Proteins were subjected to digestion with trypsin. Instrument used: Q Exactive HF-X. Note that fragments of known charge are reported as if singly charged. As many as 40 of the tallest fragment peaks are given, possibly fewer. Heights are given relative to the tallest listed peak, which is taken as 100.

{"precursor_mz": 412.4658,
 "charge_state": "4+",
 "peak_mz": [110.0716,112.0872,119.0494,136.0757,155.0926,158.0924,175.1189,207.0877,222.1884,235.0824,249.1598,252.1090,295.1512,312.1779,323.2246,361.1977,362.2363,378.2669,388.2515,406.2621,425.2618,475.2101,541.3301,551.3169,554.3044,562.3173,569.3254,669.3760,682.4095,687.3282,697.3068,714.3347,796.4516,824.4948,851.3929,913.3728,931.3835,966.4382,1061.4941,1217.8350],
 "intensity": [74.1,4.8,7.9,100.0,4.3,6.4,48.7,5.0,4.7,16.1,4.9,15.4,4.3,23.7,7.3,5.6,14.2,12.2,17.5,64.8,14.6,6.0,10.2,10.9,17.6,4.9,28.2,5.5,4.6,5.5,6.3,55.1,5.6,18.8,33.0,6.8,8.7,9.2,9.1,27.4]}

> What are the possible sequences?
1. (tmtpro)-TYLNHC(cam)ELHR: very strong, 99%

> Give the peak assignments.
imm. H	110.0716
imm. R-NH3	112.0872
imm. Y	136.0757
y1-NH3	158.0924
y1	175.1189
NH internal	252.1090
y2-NH3	295.1512
y2	312.1779
a1	378.2669
b1	406.2621
y3	425.2618
a2	541.3301
b2-H2O	551.3169
y4	554.3044
b2	569.3254
b3	682.4095
y5-NH3	697.3068
y5	714.3347
b4	796.4516
y6	851.3929
y8-NH3	1061.4941